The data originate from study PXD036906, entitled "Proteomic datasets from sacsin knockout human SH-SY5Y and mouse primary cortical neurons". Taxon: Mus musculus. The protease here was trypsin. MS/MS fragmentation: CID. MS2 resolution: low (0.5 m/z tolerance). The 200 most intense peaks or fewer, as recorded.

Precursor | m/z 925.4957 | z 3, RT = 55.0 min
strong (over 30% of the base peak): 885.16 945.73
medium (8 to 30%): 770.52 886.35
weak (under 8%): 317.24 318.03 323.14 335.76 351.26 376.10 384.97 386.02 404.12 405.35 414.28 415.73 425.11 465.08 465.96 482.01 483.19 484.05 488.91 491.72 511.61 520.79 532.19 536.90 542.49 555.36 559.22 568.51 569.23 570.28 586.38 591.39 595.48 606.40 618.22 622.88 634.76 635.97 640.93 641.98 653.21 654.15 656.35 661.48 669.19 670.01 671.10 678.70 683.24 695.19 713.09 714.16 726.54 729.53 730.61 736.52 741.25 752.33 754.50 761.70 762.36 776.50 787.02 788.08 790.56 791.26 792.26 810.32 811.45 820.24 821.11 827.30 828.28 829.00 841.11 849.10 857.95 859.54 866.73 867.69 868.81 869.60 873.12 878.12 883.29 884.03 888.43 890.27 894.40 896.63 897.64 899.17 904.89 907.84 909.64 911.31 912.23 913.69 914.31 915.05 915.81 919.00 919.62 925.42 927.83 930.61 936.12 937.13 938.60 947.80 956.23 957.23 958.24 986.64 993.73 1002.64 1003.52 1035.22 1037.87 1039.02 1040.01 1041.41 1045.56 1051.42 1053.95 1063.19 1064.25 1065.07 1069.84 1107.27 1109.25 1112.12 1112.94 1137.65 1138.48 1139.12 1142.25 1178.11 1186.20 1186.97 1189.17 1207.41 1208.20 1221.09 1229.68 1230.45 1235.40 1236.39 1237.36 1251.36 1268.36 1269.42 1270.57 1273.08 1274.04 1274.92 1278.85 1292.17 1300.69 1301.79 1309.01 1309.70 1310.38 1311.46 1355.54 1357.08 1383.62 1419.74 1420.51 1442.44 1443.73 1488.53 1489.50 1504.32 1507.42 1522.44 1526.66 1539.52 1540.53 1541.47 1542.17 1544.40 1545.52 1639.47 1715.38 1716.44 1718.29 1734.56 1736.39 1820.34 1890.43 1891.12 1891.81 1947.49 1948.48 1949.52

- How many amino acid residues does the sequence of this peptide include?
  Residue count: 23.

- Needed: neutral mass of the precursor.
  Multiplying (m/z − 1.00728) by 3 gives a neutral mass of 2773.465 Da.

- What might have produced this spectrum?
  #1 [TMT6plex]-SSPPATDPGPVPSSPSQEPPTK[TMT6plex]R, 0.99

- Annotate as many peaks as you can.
  414.28 = y5^2, 634.76 = y9^2, 770.52 = y12^2, 791.26 = y21^3, 827.30 = y5, 828.28 = y5+i, 868.81 = y14^2, 885.16 = b7, 886.35 = b7+i, 937.13 = y16-17^2, 945.73 = y16^2, 1186.20 = y21^2, 1235.40 = b11, 1539.52 = y12, 1540.53 = y12+i

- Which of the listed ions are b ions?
  b7 and b11.